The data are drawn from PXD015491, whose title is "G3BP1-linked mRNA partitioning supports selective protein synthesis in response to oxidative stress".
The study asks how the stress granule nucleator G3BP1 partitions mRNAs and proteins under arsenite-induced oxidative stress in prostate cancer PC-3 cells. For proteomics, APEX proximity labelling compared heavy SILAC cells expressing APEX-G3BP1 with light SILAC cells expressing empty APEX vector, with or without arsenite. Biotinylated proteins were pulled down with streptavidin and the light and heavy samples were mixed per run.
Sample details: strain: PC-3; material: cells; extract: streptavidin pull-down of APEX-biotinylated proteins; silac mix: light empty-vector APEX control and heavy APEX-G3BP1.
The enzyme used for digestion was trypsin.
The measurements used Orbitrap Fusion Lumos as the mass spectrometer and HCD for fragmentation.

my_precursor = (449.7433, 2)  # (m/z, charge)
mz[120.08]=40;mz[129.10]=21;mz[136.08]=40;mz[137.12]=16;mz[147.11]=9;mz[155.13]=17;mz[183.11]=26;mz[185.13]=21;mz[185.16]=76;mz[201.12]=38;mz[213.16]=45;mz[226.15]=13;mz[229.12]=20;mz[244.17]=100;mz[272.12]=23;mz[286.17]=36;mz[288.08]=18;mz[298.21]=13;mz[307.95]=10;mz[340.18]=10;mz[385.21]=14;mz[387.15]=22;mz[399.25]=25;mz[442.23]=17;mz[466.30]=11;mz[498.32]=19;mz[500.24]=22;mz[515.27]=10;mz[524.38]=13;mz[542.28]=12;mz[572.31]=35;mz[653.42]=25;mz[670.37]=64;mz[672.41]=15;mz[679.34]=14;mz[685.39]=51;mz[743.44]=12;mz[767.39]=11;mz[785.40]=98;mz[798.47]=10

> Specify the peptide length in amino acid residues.
It has 8 residues.

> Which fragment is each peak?
155.13 (y1), 286.17 (y2), 399.25 (y3), 498.32 (y4), 670.37 (y6), 785.40 (y7), 229.12 (b2), 500.24 (b5), 137.12 (y1-H2O), 767.39 (y7-H2O), 201.12 (a2), 272.12 (internal-GDV), 288.08 (internal-DGD), 385.21 (internal-GDVL), 387.15 (internal-DGDV)

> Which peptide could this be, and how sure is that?
* LDGDVLMK[Label:13C(6)15N(2)] (0.99)

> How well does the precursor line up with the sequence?
Calc. m/z 449.7433, error -0.1 ppm.